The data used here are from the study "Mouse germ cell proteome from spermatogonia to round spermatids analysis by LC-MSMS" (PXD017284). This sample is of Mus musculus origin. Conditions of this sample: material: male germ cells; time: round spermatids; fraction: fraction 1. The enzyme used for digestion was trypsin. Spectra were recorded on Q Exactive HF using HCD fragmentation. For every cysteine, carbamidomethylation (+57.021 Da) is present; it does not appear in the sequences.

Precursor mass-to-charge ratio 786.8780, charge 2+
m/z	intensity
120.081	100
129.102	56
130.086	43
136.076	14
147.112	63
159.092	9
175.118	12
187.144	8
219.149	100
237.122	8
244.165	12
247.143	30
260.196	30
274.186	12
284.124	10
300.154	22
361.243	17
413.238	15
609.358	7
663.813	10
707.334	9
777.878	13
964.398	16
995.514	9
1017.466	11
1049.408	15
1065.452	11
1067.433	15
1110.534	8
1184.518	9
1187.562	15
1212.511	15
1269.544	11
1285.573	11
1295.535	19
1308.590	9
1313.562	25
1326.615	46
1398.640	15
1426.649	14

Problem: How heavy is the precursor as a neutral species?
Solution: Evaluating 2 × (m/z − 1.00728) gives 1571.741 Da.

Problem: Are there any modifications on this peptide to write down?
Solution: Yes. Mods: deamidation on N8.

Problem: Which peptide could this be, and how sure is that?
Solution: FVSEDDRN(deam)TFTLK 0.98

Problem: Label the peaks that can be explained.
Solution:
120.081,imm(F)
129.102,y1-18
130.086,y1-17
147.112,y1
219.149,a2
247.143,b2
260.196,y2
361.243,y3
609.358,y5
663.813,y11(2+)
777.878,p-18(2+)
964.398,b8
995.514,y8
1065.452,b9
1110.534,y9
1184.518,a10
1212.511,b10
1285.573,a11
1313.562,b11
1326.615,y11
1426.649,b12